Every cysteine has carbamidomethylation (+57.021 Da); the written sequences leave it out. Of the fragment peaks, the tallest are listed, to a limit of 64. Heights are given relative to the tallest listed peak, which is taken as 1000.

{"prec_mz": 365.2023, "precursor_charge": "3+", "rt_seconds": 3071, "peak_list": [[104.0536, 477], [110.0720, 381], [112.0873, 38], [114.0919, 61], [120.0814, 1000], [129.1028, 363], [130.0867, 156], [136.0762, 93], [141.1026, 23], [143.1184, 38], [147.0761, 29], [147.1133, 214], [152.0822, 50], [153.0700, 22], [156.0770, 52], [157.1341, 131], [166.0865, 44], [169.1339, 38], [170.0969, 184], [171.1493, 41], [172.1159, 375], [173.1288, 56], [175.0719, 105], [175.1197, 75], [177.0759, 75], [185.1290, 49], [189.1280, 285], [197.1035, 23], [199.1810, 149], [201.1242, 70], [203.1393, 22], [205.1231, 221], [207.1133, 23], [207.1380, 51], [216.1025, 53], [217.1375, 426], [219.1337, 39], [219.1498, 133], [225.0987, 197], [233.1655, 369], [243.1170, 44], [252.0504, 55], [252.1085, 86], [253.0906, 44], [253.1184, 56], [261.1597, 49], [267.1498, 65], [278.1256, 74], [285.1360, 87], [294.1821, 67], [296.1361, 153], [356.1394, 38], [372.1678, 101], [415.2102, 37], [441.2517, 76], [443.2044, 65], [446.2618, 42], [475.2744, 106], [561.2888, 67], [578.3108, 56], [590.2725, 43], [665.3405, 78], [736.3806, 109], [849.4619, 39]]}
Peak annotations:
imm(M): 104.0536
imm(H): 110.0720
imm(F): 120.0814
y1-H2O: 129.1028
y1-NH3: 130.0867
y1: 147.1133
a2: 217.1375
ASH-H2O internal: 278.1256
y2: 294.1821
ASH internal: 296.1361
SHF internal: 372.1678
y3: 441.2517
ASHF internal: 443.2044
y4-NH3: 561.2888
y4: 578.3108
y5: 665.3405
y6: 736.3806
y7: 849.4619
Best candidate: MILASHFFK
ID confidence: near certain
Could also be: none
Mods: none
Chemical formula: C53H80N12O11S
Calculated monoisotopic mass: 1092.5790 Da
Measured neutral mass: 1092.585 Da

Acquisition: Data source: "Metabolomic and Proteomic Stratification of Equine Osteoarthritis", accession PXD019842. The sample was prepared from Equus caballus. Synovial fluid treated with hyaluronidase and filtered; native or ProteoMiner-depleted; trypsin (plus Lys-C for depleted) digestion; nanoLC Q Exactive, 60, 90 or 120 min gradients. The sample: material: synovial fluid; extract: ProteoMiner depleted. Proteins were digested with trypsin. These spectra were measured on Q Exactive.